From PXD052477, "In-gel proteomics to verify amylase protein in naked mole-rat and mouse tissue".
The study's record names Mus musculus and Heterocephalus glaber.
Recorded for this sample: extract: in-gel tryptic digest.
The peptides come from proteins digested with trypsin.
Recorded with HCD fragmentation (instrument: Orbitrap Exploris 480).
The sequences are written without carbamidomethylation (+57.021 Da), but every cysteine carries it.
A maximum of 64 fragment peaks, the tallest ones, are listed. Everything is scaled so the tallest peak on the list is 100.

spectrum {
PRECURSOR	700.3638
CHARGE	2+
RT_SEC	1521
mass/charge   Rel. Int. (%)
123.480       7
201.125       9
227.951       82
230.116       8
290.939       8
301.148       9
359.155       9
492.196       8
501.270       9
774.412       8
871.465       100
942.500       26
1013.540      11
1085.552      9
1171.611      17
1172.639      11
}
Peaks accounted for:
201.13: a2
230.12: SAA internal
359.16: ESAA internal
774.41: y8
871.47: y9
942.50: y10
1013.54: y11
1171.61: y13
Leading candidate: VESAAAPASLGPSSR (prob. 90%)
Elemental formula: C58H98N18O22 | Calculated mass: 1398.7103 Da | Error: +2.0 ppm | Backbone bonds with an ion: 5 of 14 | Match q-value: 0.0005 | Observed mass: 1398.713 Da | Residues the ladder does not order: V1-E2, S3-A4, A8-R15